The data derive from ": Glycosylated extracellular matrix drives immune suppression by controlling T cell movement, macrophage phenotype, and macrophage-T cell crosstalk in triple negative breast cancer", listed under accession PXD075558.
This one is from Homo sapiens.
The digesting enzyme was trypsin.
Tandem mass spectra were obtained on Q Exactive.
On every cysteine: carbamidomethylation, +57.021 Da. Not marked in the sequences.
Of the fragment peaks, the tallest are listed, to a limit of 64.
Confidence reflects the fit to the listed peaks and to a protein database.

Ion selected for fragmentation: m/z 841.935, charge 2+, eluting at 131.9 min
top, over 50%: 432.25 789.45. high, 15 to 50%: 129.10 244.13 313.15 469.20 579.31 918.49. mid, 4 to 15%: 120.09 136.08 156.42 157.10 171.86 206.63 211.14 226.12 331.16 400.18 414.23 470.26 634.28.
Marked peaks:
- y4, 432.25
- y5 +F, 579.31
- y7 +PI, 789.45
- y8 +E, 918.49
- b1 +[Carbamyl]-I, 157.10
- b2 +S, 244.13
- b3 +S, 331.16
- y4-H2O, 414.23
- b2-H2O, 226.12
- b3-H2O, 313.15
- b4-H2O, 400.18
- b6-H2O, 634.28
- a1, 129.10
- internal-PI, 211.14
Likeliest peptide: [Carbamyl]-ISSSSFIEPIFPTSK (very likely, 90%)
Mods: carbamylation on the N-terminus
Molecular formula: C77H119N17O25
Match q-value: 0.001
Taxon: Homo sapiens
Observed mass: 1681.855 Da
Order taken from the database: S4-I7, P9-I10, P12-K15